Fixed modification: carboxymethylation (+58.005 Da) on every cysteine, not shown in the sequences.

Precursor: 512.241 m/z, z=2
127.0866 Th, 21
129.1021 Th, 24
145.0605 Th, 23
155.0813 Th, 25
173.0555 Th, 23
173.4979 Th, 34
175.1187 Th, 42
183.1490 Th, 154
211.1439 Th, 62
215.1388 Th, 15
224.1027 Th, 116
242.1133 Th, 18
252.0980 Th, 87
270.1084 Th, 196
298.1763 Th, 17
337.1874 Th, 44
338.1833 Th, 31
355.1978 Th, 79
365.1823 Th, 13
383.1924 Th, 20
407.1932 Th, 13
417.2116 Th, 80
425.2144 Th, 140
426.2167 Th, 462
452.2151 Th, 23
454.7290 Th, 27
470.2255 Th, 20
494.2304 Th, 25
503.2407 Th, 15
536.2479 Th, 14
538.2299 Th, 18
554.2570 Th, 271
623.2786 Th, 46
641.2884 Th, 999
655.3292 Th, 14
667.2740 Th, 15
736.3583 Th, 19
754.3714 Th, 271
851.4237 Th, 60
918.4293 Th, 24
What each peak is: 641.2884 (y5), 426.2167 (y7++), 754.3714 (y6), 554.2570 (y4), 270.1084 (b3), 183.1490 (int. PL-CO), 425.2144 (y3), 252.0980 (b3-H2O), 417.2116 (y7-H2O++), 355.1978 (a4), 211.1439 (int. PL), 851.4237 (y7), 623.2786 (y5-H2O), 175.1187 (y1), 338.1833 (y2), 454.7290 (y8++), 155.0813 (int. GP), 173.0555 (b2), 145.0605 (a2), 452.2151 (b5-H2O), 127.0866 (int. GP-CO), 470.2255 (b5), 383.1924 (b4), 736.3583 (y6-H2O), 242.1133 (a3), 298.1763 (int. PLS), 503.2407 (p-H2O++), 536.2479 (y4-H2O), 365.1823 (b4-H2O)
Candidates:
1) DGPLSESYR, probability 0.99
Modified residues: none
Bond coverage: 8 of 8
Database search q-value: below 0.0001

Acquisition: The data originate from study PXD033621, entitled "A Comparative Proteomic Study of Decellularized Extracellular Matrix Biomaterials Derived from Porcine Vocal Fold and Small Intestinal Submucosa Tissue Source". organism=Sus scrofa. Conditions of this sample: material: vocal fold; treatment: native (not decellularized). Peptides were produced with trypsin as the protease. For these measurements the instrument was Orbitrap Fusion.